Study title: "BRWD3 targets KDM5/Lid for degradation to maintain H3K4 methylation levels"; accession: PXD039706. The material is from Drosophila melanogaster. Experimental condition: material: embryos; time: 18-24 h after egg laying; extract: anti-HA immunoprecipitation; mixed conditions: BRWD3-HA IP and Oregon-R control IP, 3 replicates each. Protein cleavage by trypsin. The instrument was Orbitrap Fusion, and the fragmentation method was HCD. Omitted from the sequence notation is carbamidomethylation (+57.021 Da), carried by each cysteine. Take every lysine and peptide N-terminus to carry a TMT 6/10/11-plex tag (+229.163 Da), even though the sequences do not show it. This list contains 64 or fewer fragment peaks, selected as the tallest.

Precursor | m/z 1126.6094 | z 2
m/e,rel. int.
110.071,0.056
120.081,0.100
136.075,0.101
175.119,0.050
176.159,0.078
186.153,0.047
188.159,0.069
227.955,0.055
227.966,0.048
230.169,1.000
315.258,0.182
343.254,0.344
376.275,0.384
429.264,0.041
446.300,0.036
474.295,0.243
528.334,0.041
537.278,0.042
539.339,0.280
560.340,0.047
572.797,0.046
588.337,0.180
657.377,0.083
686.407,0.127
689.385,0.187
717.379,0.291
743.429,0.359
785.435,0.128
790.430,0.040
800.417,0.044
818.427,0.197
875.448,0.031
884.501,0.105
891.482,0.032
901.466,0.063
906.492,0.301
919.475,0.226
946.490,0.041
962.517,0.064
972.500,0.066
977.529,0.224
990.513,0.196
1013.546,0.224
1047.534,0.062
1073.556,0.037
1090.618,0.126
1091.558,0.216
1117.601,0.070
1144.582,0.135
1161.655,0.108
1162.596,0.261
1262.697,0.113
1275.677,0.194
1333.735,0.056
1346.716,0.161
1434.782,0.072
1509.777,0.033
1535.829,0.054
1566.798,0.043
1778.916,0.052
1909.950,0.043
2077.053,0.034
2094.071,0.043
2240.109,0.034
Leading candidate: LMNETTATALAYGFYK
Probability: 99%
Runners-up: none
Mods: only the fixed ones
Formula: C98[13C]8H164N20[15N]2O29S
Calculated mass: 2251.1964 Da
Mass error: +3.5 ppm
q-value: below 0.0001
Source protein: Hsc70Cb, isoform G (Hsp110, M9MSL3)
Organism: Drosophila melanogaster
Fragment assignments: 120.081 = imm. F, 136.075 = imm. Y, 230.169 = cleaved tag, 315.258 = a(1), 343.254 = b(1), 376.275 = y(1), 446.300 = a(2), 474.295 = b(2), 539.339 = y(2), 560.340 = a(3), 588.337 = b(3), 686.407 = y(3), 689.385 = a(4), 717.379 = b(4), 743.429 = y(4), 790.430 = a(5), 800.417 = b(5)-H2O, 818.427 = b(5), 891.482 = a(6), 901.466 = b(6)-H2O, 906.492 = y(5), 919.475 = b(6), 962.517 = a(7), 972.500 = b(7)-H2O, 977.529 = y(6), 990.513 = b(7), 1073.556 = b(8)-H2O, 1090.618 = y(7), 1091.558 = b(8), 1117.601 = p-H2O++, 1144.582 = b(9)-H2O, 1161.655 = y(8), 1162.596 = b(9), 1262.697 = y(9), 1275.677 = b(10), 1333.735 = y(10), 1346.716 = b(11), 1434.782 = y(11), 1509.777 = b(12), 1535.829 = y(12), 1566.798 = b(13), 1778.916 = y(14), 1909.950 = y(15)